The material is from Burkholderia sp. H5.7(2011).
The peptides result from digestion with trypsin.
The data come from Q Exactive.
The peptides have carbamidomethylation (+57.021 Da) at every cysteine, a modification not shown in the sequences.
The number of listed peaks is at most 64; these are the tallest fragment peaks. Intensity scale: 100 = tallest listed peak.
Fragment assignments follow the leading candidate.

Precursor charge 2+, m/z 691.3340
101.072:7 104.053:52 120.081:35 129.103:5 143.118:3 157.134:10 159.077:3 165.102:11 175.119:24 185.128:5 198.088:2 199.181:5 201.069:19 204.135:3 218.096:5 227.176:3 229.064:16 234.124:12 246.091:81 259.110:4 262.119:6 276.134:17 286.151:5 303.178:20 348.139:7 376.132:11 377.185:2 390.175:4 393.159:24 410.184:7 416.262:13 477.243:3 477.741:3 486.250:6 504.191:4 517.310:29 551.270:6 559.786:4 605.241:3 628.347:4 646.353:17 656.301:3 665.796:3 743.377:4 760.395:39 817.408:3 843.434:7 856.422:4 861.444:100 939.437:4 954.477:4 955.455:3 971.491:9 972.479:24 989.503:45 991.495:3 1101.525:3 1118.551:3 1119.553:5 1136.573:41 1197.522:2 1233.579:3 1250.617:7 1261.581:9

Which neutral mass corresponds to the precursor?
1380.653 Da, i.e. (m/z − 1.00728) × 2.

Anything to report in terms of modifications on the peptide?
The answer is no.

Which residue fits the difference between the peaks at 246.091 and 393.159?
The two peaks differ by 147.068; this matches phenylalanine (F), residue mass 147.068.

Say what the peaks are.
175.12 [y1 +R] | 303.18 [y2 +Q] | 416.26 [y3 +I] | 517.31 [y4 +T] | 646.35 [y5 +E] | 760.40 [y6 +N] | 861.44 [y7 +T] | 989.50 [y8 +Q] | 1136.57 [y9 +F] | 1250.62 [y10 +N] | 246.09 [b2 +MN] | 393.16 [b3 +F] | 286.15 [y2-NH3] | 628.35 [y5-H2O] | 743.38 [y6-NH3] | 843.43 [y7-H2O] | 971.49 [y8-H2O] | 972.48 [y8-NH3] | 486.25 [y8-H2O^2+] | 1118.55 [y9-H2O] | 1119.55 [y9-NH3] | 559.79 [y9-H2O^2+] | 1233.58 [y10-NH3] | 229.06 [b2-NH3] | 376.13 [b3-NH3] | 504.19 [b4-NH3] | 605.24 [b5-NH3] | 218.10 [a2] | 234.12 [internal NF-CO] | 262.12 [internal NF] | 276.13 [internal FQ] | 377.19 [internal FQT] | 390.18 [internal NFQ] | 101.07 [Imm-Q] | 104.05 [Imm-M] | 120.08 [Imm-F]

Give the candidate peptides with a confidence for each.
MNFQTNETIQR - 99%

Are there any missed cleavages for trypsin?
There are none.

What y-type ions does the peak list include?
y1, y2, y3, y4, y5, y6, y7, y8, y9 and y10.